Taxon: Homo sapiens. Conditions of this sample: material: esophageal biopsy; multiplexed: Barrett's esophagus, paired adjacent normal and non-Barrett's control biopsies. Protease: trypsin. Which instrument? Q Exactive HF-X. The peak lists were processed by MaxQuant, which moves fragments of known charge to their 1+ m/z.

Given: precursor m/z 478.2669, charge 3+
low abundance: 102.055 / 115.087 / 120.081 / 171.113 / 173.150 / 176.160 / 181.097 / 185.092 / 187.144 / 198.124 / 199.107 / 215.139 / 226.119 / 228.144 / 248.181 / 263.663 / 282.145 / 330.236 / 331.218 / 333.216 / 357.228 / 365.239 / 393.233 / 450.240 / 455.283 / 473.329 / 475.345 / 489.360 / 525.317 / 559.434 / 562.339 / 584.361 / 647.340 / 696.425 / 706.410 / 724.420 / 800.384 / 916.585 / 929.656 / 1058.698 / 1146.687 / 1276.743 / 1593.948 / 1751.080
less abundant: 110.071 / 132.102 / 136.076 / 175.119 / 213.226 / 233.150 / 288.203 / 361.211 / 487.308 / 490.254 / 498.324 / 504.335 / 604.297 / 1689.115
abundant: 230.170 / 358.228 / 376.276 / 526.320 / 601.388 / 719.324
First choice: [TMT6plex]-MENDLPQK[TMT6plex]
Assignment confidence: 99%
Modifications: a TMT 6/10/11-plex tag on the N-terminus and a TMT 6/10/11-plex tag on K8
Molecular formula: C56[13C]8H107N13[15N]2O19S
Calculated mass: 1431.7797 Da
Mass error: -0.6 ppm
Share of listed intensity explained: 48%
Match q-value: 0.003
Protein: Lymphocyte function-associated antigen 3 (CD58, P19256)
Location: 177-184
Organism: Homo sapiens
Observed mass: 1431.779 Da
Explained peaks:
imm E: 102.055
tag ion: 230.170
a1: 333.216
b1: 361.211
y1: 376.276
y2-NH3: 487.308
b2: 490.254
y2: 504.335
y3-NH3: 584.361
y3: 601.388
b3: 604.297
b4: 719.324